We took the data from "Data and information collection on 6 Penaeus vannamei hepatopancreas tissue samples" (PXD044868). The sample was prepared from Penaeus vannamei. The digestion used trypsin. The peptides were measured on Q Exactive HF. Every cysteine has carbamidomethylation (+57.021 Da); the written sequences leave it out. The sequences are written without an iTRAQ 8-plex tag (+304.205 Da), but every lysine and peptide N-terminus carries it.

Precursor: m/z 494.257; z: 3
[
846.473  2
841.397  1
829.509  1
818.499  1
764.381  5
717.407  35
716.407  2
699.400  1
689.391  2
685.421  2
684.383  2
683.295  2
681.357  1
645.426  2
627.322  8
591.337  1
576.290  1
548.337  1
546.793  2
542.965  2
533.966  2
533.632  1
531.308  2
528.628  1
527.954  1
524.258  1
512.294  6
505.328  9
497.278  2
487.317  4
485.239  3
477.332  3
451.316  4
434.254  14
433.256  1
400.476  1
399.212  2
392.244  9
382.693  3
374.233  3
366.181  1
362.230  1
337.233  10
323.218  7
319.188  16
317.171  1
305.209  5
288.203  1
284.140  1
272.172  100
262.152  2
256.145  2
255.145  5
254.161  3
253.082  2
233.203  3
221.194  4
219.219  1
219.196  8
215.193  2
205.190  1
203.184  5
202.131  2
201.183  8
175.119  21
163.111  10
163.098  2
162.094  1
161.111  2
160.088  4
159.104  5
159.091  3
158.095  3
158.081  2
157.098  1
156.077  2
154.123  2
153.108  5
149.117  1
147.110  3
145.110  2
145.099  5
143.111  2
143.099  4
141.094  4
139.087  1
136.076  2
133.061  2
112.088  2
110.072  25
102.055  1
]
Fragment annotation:
ion	m/z
imm E	102.06
imm H	110.07
imm R-NH3	112.09
y1-NH3	158.10
imm W	159.09
y1	175.12
y2	262.15
y6^2	382.69
y3	399.21
b1	434.25
b5^2	485.24
y4	512.29
y8^2	524.26
b2	531.31
y5	627.32
a3	689.39
y6	764.38
What it could be:
1) EPWHDIHSR (confidence 99%)
Bond coverage: 8 of 8
Taxon: Penaeus vannamei